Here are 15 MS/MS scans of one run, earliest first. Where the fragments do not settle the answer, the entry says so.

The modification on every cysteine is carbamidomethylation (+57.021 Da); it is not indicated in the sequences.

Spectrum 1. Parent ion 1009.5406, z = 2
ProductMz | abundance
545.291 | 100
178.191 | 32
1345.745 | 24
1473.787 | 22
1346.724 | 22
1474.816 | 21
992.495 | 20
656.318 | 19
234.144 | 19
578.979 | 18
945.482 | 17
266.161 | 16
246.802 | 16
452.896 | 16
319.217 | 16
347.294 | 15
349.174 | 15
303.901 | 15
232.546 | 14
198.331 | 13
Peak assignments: 234.14 (y2), 266.16 (b2), 349.17 (y3), 545.29 (y5), 656.32 (y6-17), 945.48 (y17^2), 1345.75 (b12), 1473.79 (b13)
Likeliest peptide: KHNLGINNNNILQPVDSK
Certainty: strong, 90%
Monoisotopic mass: 2017.0705 Da
Protein: Macoilin (MACO1, Q8N5G2)
Position in protein: 265-282
Organism: Homo sapiens
Order not fixed by the main ion series: N3-L12, P14-V15, S17-K18

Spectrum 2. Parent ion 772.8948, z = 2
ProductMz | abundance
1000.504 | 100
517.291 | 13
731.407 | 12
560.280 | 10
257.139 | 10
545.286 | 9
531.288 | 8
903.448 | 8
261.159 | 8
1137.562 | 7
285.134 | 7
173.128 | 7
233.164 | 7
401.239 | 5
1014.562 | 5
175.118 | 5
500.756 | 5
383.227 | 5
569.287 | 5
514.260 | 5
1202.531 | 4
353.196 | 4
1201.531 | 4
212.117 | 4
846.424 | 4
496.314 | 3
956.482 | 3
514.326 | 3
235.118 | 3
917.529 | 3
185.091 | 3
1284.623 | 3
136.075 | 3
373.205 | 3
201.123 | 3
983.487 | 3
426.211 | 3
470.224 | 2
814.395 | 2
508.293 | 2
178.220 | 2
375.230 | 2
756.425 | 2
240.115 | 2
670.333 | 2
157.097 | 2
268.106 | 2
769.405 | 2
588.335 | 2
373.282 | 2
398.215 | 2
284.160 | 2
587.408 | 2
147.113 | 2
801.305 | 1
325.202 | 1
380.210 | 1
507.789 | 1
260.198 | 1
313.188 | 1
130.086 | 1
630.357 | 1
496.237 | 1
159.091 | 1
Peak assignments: 157.10 (internal PS-28), 173.13 (internal TV-28), 175.12 (y1), 185.09 (internal PS), 201.12 (internal TV), 233.16 (a2), 235.12 (internal HP), 257.14 (internal FH-28), 261.16 (b2), 284.16 (internal VPS), 285.13 (internal FH), 398.22 (internal LFH), 470.22 (internal PGDTV), 500.76 (y10^2), 514.26 (y5-17), 517.29 (a4), 531.29 (y5), 545.29 (b4), 560.28 (y11-18^2), 569.29 (y11^2), 630.36 (y6), 731.41 (y7), 814.40 (b7), 846.42 (y8), 903.45 (y9), 983.49 (y10-17), 1000.50 (y10), 1137.56 (y11), 1284.62 (y12)
Likeliest peptide: FLFHPGDTVPSTAR
Certainty: very strong, 99%
Monoisotopic mass: 1543.7783 Da
Protein: Transmembrane protein 176B (TMEM176B, Q3YBM2)
Position in protein: 46-59
Organism: Homo sapiens
Order not fixed by the main ion series: F1-L2, P10-A13

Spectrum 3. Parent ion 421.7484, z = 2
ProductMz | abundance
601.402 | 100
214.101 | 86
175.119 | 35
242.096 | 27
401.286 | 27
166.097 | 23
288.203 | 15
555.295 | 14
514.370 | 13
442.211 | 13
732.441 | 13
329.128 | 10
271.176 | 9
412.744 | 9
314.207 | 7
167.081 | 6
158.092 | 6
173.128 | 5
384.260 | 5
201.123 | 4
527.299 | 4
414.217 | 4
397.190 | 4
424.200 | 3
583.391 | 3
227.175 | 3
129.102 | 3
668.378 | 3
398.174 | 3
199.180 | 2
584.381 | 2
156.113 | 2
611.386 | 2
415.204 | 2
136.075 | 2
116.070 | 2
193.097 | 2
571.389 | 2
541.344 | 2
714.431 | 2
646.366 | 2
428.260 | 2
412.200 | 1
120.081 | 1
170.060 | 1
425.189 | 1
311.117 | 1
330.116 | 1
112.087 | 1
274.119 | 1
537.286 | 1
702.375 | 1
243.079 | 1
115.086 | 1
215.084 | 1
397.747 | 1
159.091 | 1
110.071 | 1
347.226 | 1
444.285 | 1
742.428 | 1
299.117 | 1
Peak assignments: 112.09 (immonium R-17), 158.09 (y1-17), 175.12 (y1), 271.18 (y2-17), 288.20 (y2), 384.26 (y3-17), 401.29 (y3), 412.74 (prec-18^2), 414.22 (a4), 424.20 (b4-18), 425.19 (b4-17), 442.21 (b4), 527.30 (a5), 537.29 (b5-18), 555.30 (b5), 668.38 (b6)
Likeliest peptide: PMVNLIR
Certainty: weak, 60%

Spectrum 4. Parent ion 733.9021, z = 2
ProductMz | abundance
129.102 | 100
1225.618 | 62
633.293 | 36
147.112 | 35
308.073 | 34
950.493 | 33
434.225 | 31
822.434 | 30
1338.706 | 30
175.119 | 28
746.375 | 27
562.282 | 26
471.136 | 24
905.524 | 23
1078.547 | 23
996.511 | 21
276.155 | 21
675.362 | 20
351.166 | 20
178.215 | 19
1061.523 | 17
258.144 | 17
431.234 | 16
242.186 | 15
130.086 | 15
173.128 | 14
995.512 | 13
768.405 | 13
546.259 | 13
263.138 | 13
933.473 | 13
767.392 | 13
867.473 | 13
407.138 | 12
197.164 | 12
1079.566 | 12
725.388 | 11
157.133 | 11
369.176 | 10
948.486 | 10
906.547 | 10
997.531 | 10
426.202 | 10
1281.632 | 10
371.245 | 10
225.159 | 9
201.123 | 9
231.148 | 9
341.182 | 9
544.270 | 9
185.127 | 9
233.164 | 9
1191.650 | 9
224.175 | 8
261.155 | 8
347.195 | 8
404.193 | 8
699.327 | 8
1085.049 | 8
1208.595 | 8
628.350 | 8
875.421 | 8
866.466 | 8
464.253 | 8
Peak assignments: 129.10 (y1-18), 130.09 (y1-17), 147.11 (y1), 224.18 (b2-18), 225.16 (b2-17), 242.19 (b2), 258.14 (y2-18), 276.16 (y2), 347.20 (y3), 371.25 (b3-18), 404.19 (internal FQQ), 434.23 (y4), 544.27 (y5-18), 562.28 (y5), 628.35 (b5-17), 675.36 (y6), 725.39 (prec-17^2), 822.43 (y7), 905.52 (b7), 933.47 (y8-17), 950.49 (y8), 1061.52 (y9-17), 1078.55 (y9), 1191.65 (b10), 1208.60 (y10-17), 1225.62 (y10), 1338.71 (y11)
Likeliest peptide: KLFQQFLQSAEK
Certainty: very strong, 99%
Monoisotopic mass: 1465.7929 Da
Protein: Rhodopsin kinase GRK1 (GRK1, Q15835)
Position in protein: 70-81
Organism: Homo sapiens
Order not fixed by the main ion series: none

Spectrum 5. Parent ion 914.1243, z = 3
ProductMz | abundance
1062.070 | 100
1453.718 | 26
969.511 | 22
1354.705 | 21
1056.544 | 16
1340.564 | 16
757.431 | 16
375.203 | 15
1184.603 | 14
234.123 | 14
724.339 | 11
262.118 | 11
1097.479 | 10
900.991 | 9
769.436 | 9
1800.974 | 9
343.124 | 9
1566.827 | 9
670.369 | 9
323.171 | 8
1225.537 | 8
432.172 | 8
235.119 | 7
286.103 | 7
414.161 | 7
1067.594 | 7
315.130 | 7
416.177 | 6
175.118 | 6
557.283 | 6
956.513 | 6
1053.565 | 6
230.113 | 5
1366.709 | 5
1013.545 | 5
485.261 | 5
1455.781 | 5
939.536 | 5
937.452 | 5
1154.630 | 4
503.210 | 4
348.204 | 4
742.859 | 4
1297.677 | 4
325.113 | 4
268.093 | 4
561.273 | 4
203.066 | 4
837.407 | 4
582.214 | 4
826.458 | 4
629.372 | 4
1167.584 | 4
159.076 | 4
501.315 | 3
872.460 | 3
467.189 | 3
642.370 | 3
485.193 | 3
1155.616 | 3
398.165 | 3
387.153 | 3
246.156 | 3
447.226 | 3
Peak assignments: 159.08 (internal TG), 175.12 (y1), 203.07 (b2), 230.11 (internal TGA), 235.12 (internal PH), 246.16 (y2), 286.10 (b3-18), 315.13 (internal GAAD), 323.17 (internal PPQ), 343.12 (b4-18), 348.20 (internal PHI), 414.16 (b5-18), 432.17 (b5), 485.26 (y9^2), 501.32 (y5), 503.21 (b6), 557.28 (internal PPQPH), 629.37 (y6), 670.37 (internal PPQPHI), 757.43 (y7), 872.46 (y8), 900.99 (y17^2), 956.51 (y18-17^2), 969.51 (y9), 1013.55 (y19^2), 1053.57 (y20-17^2), 1056.54 (y10), 1062.07 (y20^2), 1167.58 (y11-17), 1184.60 (y11), 1297.68 (y12), 1354.71 (y13), 1800.97 (y17)
Likeliest peptide: DSTGAADPPQPHIVGIQSPDQQAALAR
Certainty: very strong, 99%
Monoisotopic mass: 2739.3576 Da
Protein: Evolutionarily conserved signaling intermediate in Toll pathway, mitochondrial (ECSIT, Q9BQ95)
Position in protein: 252-278
Organism: Homo sapiens
Order not fixed by the main ion series: D1-S2, T3-A5, P9-Q10, P11-V14, A23-L25
Likely interfering peptide: NFILDQCNVYNSGQR (2+), giving 262.12 (b2), 375.20 (b3), 561.27 (y5), 724.34 (y6), 937.45 (y8), 1097.48 (y9), 1225.54 (y10), 1340.56 (y11)

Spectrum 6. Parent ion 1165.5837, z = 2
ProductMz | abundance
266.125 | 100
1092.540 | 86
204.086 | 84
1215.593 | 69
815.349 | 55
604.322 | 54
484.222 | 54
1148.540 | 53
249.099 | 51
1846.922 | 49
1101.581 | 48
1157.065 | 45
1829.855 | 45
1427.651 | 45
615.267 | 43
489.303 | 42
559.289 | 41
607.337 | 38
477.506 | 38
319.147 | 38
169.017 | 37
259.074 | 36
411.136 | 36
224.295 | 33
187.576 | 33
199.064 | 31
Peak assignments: 249.10 (b2-17), 266.13 (b2), 319.15 (b3-18), 484.22 (b4), 489.30 (y4), 604.32 (y5), 615.27 (b5), 815.35 (b7), 1092.54 (b19^2), 1157.07 (prec-17^2), 1427.65 (b13), 1846.92 (y16)
Likeliest peptide: HQAFMAELAANKDWLDKVDK
Certainty: strong, 90%
Monoisotopic mass: 2329.1525 Da
Protein: Spectrin beta chain, non-erythrocytic 2 (SPTBN2, O15020)
Position in protein: 1319-1338
Organism: Homo sapiens
Order not fixed by the main ion series: H1-Q2, A3-F4, A6-E7, L8-D13, W14-L15, K17-D19

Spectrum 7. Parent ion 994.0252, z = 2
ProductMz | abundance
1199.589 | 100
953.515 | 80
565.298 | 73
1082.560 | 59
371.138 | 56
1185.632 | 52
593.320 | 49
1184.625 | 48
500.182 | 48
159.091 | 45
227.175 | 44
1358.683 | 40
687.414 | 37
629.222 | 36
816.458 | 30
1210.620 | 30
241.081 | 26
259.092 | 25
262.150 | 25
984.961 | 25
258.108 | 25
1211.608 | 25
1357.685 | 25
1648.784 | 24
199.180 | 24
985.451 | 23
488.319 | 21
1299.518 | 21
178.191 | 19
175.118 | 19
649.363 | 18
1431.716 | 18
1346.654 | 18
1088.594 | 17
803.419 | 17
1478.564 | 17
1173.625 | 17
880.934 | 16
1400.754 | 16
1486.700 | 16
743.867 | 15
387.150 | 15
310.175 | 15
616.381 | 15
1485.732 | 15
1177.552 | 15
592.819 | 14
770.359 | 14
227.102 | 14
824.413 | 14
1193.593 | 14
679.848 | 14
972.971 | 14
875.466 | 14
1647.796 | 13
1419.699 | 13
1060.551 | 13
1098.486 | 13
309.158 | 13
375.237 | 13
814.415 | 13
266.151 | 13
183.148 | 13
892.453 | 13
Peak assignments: 199.18 (a2), 227.18 (b2), 592.82 (b10^2), 803.42 (y7), 814.42 (b7), 824.41 (y14^2), 880.93 (y15^2), 1060.55 (y9), 1173.63 (y10), 1184.63 (b10), 1185.63 (b10 iso1), 1431.72 (y12), 1647.80 (y14)
Likeliest peptide: LLLSEEEIEKGVEIEEK
Certainty: strong, 90%
Monoisotopic mass: 1986.0409 Da
Protein: Phosphopantothenate--cysteine ligase (PPCS, Q9HAB8)
Position in protein: 278-294
Organism: Homo sapiens
Order not fixed by the main ion series: S4-E5, E9-K10, G11-K17

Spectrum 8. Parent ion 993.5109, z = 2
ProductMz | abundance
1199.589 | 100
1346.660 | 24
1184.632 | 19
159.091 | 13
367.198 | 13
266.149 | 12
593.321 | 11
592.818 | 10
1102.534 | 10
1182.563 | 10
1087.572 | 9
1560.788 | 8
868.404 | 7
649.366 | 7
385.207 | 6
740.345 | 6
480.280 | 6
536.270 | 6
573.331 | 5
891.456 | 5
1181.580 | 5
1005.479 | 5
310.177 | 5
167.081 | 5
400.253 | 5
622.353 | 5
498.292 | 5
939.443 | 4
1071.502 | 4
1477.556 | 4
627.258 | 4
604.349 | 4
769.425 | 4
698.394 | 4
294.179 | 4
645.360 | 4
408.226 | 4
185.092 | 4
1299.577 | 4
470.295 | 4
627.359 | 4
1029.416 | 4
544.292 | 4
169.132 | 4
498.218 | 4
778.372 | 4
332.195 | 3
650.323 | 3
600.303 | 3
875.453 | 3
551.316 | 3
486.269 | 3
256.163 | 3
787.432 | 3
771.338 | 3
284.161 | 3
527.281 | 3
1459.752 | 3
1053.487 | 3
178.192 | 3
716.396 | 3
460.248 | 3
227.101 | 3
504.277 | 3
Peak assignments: 167.08 (internal PS-18), 185.09 (internal PS), 266.15 (internal PSV-18), 284.16 (internal PSV), 332.20 (y3), 385.21 (internal PSVT), 408.23 (b5-18), 460.25 (y4), 498.22 (internal PPSSE), 498.29 (internal PSVTL), 527.28 (b6), 573.33 (y5), 600.30 (y11^2), 622.35 (b7-18), 627.26 (internal PPSSEE), 645.36 (internal PSVTLF), 769.43 (b8-18), 787.43 (b8), 1005.48 (y9), 1102.53 (y10), 1181.58 (y11-18), 1182.56 (y11-17), 1199.59 (y11), 1346.66 (y12), 1459.75 (y13), 1560.79 (y14)
Likeliest peptide: AAPSVTLFPPSSEELQANK
Certainty: very strong, 99%
Monoisotopic mass: 1985.0106 Da
Order not fixed by the main ion series: A1-V5, S11-E14, A17-K19

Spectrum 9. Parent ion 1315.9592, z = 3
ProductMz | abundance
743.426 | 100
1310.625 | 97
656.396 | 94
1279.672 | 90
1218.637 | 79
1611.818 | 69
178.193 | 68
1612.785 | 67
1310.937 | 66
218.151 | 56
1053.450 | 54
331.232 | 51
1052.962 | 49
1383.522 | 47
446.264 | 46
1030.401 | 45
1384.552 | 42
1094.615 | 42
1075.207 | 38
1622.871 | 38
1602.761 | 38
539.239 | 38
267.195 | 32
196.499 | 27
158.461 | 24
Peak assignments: 218.15 (y2), 331.23 (y3), 446.26 (y4), 656.40 (y6), 743.43 (y7), 1030.40 (b10), 1052.96 (b20^2), 1094.62 (y10), 1383.52 (b13)
Likeliest peptide: CSDAAGYPHATHDLEGPPLDAYSIQGQHTISPLDLAK
Certainty: strong, 90%
Monoisotopic mass: 3944.8639 Da
Protein: Poly(rC)-binding protein 1 (PCBP1, Q15365)
Position in protein: 201-237
Organism: Homo sapiens
Order not fixed by the main ion series: C1-A10, T11-D13, L14-D20, A21-Q27, H28-I30, P32-L33, A36-K37

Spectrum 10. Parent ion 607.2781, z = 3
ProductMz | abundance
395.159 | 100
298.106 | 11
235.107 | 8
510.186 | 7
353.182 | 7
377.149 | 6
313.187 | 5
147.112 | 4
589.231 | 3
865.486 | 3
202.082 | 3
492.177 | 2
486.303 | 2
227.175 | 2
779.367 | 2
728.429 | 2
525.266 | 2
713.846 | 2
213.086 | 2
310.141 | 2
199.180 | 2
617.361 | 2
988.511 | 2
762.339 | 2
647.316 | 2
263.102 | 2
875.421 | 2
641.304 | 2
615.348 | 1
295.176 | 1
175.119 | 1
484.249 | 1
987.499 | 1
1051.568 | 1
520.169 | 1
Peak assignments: 175.12 (y1), 235.11 (a2), 263.10 (b2), 486.30 (y4), 615.35 (y5), 713.85 (y11^2), 728.43 (y6), 779.37 (y12^2), 865.49 (y7), 1051.57 (y8)
Likeliest peptide: DFMCNTWHLEPTLR
Certainty: strong, 90%
Monoisotopic mass: 1818.8182 Da
Protein: Bridge-like lipid transfer protein family member 1 (BLTP1, Q2LD37)
Position in protein: 4921-4934
Organism: Homo sapiens
Order not fixed by the main ion series: D1-F2, C4-T6, P11-L13

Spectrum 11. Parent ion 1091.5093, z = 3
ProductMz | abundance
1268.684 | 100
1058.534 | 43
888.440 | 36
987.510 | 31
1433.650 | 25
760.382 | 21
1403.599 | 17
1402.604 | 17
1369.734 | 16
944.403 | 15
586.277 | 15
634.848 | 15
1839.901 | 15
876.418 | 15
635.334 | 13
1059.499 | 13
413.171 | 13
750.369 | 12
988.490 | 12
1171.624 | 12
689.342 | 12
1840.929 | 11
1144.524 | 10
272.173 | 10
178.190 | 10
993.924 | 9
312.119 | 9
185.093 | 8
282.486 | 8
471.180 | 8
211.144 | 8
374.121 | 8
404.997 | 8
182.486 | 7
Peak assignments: 185.09 (internal SP), 211.14 (internal PL), 272.17 (y2), 374.12 (internal DEE), 634.85 (y12^2), 689.34 (y6), 760.38 (y7), 888.44 (y8), 987.51 (y9), 993.92 (b17-18^2), 1058.53 (y10), 1171.62 (y11), 1268.68 (y12), 1369.73 (y13), 1433.65 (b12), 1839.90 (y17)
Likeliest peptide: DGSKPLLCHYMMPDEETPLAVQACGLSPR
Certainty: strong, 90%
Monoisotopic mass: 3271.5134 Da
Protein: Peroxisomal biogenesis factor 3 (PEX3, P56589)
Position in protein: 228-256
Organism: Homo sapiens
Order not fixed by the main ion series: D1-M12, P13-E16, C24-S27, P28-R29

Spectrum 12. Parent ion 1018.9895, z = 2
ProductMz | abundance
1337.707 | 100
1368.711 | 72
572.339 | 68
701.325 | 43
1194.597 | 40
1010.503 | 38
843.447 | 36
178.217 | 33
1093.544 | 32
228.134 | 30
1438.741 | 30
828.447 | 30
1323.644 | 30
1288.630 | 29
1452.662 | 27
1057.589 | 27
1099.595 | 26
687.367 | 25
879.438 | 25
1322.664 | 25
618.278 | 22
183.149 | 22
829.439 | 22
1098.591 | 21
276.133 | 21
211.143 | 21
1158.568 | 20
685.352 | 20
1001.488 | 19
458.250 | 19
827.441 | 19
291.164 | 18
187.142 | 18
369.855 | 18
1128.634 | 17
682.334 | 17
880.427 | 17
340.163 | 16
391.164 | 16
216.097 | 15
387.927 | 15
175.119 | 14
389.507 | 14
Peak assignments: 216.10 (internal ASG), 228.13 (b2), 291.16 (y3), 572.34 (y6), 618.28 (b5), 687.37 (y7), 843.45 (y9), 1057.59 (y11), 1128.63 (y12)
Likeliest peptide: VQFQDMCATIGVDPLASGK
Certainty: strong, 90%
Monoisotopic mass: 2035.9707 Da
Protein: Vacuolar-sorting protein SNF8 (SNF8, Q96H20)
Position in protein: 66-84
Organism: Homo sapiens
Order not fixed by the main ion series: V1-Q2, F3-D5, M6-C7, T9-I10, G11-V12, P14-A16, S17-K19

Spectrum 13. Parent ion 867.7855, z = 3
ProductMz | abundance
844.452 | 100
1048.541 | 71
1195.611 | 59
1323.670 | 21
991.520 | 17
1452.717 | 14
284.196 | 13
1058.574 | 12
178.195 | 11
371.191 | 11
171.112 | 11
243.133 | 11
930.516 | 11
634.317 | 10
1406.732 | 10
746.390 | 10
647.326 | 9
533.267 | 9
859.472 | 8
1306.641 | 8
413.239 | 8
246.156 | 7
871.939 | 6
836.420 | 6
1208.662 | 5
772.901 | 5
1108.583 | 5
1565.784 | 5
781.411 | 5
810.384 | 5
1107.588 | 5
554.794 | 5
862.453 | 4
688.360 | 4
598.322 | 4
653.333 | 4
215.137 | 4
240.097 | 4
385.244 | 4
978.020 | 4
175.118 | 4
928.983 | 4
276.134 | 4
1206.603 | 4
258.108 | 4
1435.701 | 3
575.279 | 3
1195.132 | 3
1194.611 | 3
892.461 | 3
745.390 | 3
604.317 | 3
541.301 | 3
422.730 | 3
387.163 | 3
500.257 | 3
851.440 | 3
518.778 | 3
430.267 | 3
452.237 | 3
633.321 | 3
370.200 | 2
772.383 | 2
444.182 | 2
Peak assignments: 175.12 (y1), 284.20 (internal LAV), 371.19 (internal AVAE), 413.24 (internal DLLA), 500.26 (y6), 518.78 (b10^2), 598.32 (y12^2), 647.33 (y7), 746.39 (y8), 772.38 (b15^2), 810.38 (b8), 836.42 (b16^2), 859.47 (y9), 871.94 (b17^2), 930.52 (y10), 978.02 (b19^2), 1058.57 (y11), 1107.59 (b11), 1108.58 (b22^2), 1194.61 (y24^2), 1195.61 (y12), 1306.64 (y13-18), 1406.73 (b14)
Likeliest peptide: GRPGPETDLLAVAEHQALVFGGGPGR
Certainty: very strong, 99%
Monoisotopic mass: 2600.3459 Da
Protein: BLOC-1-related complex subunit 6 (BORCS6, Q96GS4)
Position in protein: 6-31
Organism: Homo sapiens
Order not fixed by the main ion series: G1-R2, P3-D8, V12-E14, G23-G25

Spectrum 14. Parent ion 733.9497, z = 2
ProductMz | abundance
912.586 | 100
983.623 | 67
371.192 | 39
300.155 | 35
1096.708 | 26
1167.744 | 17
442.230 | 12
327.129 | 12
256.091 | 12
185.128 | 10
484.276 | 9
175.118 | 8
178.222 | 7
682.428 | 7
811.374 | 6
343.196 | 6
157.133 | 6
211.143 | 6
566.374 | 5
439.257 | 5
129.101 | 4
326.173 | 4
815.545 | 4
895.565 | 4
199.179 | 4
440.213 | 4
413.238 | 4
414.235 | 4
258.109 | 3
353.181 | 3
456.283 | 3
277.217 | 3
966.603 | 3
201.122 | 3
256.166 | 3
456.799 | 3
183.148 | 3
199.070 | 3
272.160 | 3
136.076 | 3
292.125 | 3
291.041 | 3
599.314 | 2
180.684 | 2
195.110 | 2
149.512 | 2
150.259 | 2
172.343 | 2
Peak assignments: 157.13 (internal IA-28), 175.12 (y1), 183.15 (internal PL-28), 185.13 (internal IA), 211.14 (internal PL), 256.17 (internal AIA), 272.16 (a3), 300.16 (b3), 343.20 (a4), 353.18 (b4-18), 371.19 (b4), 413.24 (internal DIAI), 456.28 (a5), 456.80 (y8^2), 484.28 (b5), 895.57 (y8-17), 912.59 (y8), 966.60 (y9-17), 983.62 (y9), 1096.71 (y10), 1167.74 (y11)
Likeliest peptide: ADIAIAPLTITLVR
Certainty: strong, 90%
Monoisotopic mass: 1465.8868 Da
Protein: Glutamate receptor 2 (GRIA2, P42262)
Position in protein: 493-506
Organism: Homo sapiens
Order not fixed by the main ion series: A1-I3, P7-V13

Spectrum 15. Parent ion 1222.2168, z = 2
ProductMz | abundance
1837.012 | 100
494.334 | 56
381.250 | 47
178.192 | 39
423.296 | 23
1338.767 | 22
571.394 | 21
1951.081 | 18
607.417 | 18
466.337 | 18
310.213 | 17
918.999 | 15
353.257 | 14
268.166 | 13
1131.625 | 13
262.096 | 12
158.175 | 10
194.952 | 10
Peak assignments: 268.17 (b3), 310.21 (internal PVI), 353.26 (a4), 381.25 (b4), 423.30 (internal PVII), 466.34 (a5), 494.33 (b5), 571.39 (y5), 607.42 (b6), 919.00 (y18^2), 1338.77 (y13), 1837.01 (y18)
Likeliest peptide: APVIIIPQSSVSPNAVIADLGLIR
Certainty: strong, 90%
Monoisotopic mass: 2442.4210 Da
Protein: Intermembrane lipid transfer protein VPS13C (VPS13C, Q709C8)
Position in protein: 1762-1785
Organism: Homo sapiens
Order not fixed by the main ion series: A1-V3, P7-V11, S12-D19, L20-R24

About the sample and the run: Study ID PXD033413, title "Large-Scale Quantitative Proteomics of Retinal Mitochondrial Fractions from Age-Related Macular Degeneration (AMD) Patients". Material from Homo sapiens was analysed. RPE pellets freeze/thawed, differential centrifugation to organelle-enriched fraction; surfactant cocktail extraction, precipitation, on-pellet tryptic digestion; nano-LC (65 cm C18, 180 min) Orbitrap Fusion Lumos DDA, HCD, 240k MS1 (IonStar label-free). The sample: material: retinal pigment epithelium, organelle-enriched fraction; clinical group: early AMD (Minnesota Grading System stage 2). Proteolysis was carried out with trypsin. Data acquired on Orbitrap Fusion Lumos.